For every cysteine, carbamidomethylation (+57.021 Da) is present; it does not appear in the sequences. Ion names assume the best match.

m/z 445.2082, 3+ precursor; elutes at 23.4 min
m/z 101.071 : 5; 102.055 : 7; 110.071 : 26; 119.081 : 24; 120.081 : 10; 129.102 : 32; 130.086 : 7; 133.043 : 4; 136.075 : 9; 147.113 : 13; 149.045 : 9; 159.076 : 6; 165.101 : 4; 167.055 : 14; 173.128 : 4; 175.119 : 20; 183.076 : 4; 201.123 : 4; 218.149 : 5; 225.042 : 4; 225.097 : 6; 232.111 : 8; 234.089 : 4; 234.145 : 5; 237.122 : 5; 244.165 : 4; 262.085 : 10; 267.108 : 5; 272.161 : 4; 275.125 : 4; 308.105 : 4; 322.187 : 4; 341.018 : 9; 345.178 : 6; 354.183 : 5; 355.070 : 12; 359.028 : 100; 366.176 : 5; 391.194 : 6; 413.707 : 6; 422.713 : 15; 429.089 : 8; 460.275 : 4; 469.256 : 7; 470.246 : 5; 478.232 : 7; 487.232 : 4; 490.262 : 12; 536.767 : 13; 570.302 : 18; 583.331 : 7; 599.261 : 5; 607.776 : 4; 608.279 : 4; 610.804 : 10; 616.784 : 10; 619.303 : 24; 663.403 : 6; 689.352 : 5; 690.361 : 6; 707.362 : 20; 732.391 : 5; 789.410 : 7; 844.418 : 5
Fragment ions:
ion	m/z
y1	175.119
y2	322.187
y3	469.256
y4	570.302
y5	707.362
y5(2+)	354.183
y6	844.418
y6(2+)	422.713
y7(2+)	487.232
y8(2+)	536.767
y9(2+)	616.784
b2	262.085
y5-18	689.352
y5-18(2+)	345.178
y6-18(2+)	413.707
y7-18(2+)	478.232
y9-18(2+)	607.776
a2	234.089
internal VEH	366.176
imm E	102.055
imm H	110.071
imm F	120.081
imm C(cam)	133.043
y9-18(2+) M+1	608.279
Putative peptide: TCVEHHTFFR
How sure: secure, 99%
PTMs: only the fixed ones
Elemental formula: C59H84N18O16S
Calculated mass: 1332.6033 Da
Explained intensity: 35%
Bond coverage: 9 of 9
Residues whose order the peaks leave open: none

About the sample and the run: The sample analysed here came from Nasonia vitripennis. The proteins were cleaved with trypsin. MS used: Q Exactive HF.